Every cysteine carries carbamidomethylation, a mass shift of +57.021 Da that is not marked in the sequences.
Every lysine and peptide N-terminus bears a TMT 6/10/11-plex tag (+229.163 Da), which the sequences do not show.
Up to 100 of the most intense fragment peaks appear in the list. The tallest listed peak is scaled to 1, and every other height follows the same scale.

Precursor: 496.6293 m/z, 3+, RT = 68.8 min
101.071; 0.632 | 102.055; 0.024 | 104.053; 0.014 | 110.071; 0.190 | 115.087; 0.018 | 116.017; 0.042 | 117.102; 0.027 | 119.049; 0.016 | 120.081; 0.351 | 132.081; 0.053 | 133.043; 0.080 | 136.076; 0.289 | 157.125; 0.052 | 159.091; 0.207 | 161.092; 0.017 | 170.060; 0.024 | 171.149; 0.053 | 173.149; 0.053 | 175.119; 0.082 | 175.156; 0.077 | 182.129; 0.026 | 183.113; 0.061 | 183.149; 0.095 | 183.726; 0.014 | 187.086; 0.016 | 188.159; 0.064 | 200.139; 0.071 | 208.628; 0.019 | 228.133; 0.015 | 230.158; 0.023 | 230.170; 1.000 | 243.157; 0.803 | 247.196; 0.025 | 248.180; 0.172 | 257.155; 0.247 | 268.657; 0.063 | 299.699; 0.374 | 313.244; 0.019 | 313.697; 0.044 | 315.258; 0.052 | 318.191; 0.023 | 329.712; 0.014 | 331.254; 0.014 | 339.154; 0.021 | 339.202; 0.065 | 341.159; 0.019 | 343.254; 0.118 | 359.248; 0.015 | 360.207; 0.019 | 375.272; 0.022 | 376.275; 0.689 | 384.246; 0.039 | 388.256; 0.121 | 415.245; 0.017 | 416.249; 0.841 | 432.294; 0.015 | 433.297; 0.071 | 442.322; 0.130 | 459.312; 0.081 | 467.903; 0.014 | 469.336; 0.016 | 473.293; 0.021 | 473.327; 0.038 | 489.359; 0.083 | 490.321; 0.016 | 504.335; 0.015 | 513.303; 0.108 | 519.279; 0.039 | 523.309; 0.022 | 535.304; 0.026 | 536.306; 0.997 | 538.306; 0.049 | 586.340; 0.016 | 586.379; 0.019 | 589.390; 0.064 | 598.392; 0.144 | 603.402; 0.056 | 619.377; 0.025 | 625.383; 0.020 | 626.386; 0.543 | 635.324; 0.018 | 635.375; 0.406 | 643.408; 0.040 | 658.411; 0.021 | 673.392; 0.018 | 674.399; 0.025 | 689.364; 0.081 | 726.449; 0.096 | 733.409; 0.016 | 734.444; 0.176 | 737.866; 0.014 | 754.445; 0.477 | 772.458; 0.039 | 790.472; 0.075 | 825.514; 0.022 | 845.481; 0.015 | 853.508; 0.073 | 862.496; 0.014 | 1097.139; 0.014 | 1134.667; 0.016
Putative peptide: WPIQVVCK (prob. 99%)
Modified residues: only the fixed ones | Calculated monoisotopic mass: 1486.8736 Da | Error: -5.0 ppm | Bonds covered: 7 of 7 | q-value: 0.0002 | Precursor neutral mass: 1486.866 Da
Explained peaks: 101.071 = immonium Q | 133.043 = immonium C(cam) | 159.091 = immonium W | 200.139 = internal QV-CO | 228.133 = internal QV | 230.170 = cleaved tag | 268.657 = y2++ | 318.191 = y3++ | 339.202 = internal PIQ | 359.248 = y1-NH3 | 376.275 = y1 | 388.256 = a1 | 416.249 = b1 | 513.303 = b2 | 519.279 = y2-NH3 | 536.306 = y2 | 598.392 = a3 | 626.386 = b3 | 635.375 = y3 | 726.449 = a4 | 734.444 = y4 | 754.445 = b4 | 825.514 = a5 | 845.481 = y5-NH3 | 853.508 = b5 | 862.496 = y5

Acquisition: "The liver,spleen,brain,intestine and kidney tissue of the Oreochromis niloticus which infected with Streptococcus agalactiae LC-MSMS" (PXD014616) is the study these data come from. The specimen is from Oreochromis niloticus niloticus. Sample details: fraction: 10. The protein sample was treated with trypsin for digestion. Setup: Q Exactive, HCD.